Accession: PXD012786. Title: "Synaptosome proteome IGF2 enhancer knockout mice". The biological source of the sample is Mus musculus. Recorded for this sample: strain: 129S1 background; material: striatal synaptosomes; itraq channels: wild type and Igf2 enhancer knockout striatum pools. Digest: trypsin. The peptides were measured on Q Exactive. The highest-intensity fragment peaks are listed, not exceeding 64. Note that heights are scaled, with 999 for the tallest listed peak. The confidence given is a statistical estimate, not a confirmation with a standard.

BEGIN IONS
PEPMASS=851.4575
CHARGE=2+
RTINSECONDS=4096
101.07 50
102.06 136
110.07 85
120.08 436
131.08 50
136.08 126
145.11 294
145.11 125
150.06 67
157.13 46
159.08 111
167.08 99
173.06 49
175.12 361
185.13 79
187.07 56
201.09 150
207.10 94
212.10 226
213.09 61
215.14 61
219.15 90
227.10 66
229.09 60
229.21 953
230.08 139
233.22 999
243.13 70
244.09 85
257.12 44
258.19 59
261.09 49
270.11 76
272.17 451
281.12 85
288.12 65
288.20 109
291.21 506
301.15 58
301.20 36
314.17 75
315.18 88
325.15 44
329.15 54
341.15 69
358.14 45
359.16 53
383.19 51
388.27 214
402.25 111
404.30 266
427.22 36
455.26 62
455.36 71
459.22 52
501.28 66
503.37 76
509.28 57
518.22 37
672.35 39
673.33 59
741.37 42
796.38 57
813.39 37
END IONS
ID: ASAELALGENNEVLK[iTRAQ4plex], probability 0.50
Precursor neutral mass: 1700.900 Da
Fragment annotation: imm. E (102.06); a2 (131.08); tag ion (145.11); b2 (159.08); b3-H2O (212.10); y1 (291.21); b4-H2O (341.15); b4 (359.16); y2 (404.30); y3 (503.37)